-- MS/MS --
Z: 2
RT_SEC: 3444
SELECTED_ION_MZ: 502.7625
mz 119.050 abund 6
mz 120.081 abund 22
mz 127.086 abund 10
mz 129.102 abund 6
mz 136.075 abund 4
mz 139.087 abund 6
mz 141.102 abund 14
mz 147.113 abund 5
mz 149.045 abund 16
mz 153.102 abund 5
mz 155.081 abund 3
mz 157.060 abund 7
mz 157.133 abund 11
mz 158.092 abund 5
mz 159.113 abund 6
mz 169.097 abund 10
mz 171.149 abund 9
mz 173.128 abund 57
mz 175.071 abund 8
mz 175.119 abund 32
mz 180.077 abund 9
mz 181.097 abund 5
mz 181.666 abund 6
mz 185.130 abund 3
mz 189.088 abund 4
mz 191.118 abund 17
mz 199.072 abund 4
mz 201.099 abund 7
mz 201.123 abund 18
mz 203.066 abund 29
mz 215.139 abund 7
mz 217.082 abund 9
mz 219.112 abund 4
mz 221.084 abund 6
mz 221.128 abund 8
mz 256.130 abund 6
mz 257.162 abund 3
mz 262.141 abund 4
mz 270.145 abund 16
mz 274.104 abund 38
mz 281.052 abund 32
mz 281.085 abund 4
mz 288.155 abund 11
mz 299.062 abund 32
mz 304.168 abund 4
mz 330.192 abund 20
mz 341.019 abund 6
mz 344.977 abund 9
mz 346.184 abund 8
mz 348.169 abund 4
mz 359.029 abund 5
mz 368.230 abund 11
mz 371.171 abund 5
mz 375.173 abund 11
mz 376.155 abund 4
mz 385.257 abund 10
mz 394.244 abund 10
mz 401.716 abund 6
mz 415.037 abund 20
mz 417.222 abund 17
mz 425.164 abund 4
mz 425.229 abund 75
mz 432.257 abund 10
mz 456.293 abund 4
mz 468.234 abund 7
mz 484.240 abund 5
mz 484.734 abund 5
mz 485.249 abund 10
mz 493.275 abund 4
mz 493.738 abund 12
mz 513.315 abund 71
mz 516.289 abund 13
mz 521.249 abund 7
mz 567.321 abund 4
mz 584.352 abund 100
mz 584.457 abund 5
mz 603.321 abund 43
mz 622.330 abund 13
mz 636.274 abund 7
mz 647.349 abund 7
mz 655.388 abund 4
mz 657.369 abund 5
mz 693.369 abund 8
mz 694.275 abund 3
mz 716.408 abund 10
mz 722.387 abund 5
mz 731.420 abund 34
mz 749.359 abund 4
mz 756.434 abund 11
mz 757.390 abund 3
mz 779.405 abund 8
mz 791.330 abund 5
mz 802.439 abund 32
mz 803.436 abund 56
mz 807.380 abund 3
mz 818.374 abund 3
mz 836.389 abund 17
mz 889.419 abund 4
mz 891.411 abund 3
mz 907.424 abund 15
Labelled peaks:
120.081	imm(F)
158.092	y1-NH3
175.071	a2
175.119	y1
203.066	b2
257.162	y5++
274.104	b3
368.230	y3-NH3
385.257	y3
456.293	y4
513.315	y5
567.321	y6-NH3
584.352	y6
731.420	y7
ID: SDAFAGAPIR 99%
Modifications: none
Molecular formula: C44H69N13O14
Bond coverage: 7 of 9
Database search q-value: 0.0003
From protein: Probable acyl-CoA dehydrogenase FadE22 (fadE22, I6X654)
Residues: 606-615
Precursor neutral mass: 1003.510 Da

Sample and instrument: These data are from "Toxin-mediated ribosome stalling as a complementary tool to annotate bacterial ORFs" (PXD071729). The sample derives from Mycobacterium tuberculosis H37Rv. Proteins were proteolysed with trypsin. The instrument was Orbitrap Eclipse.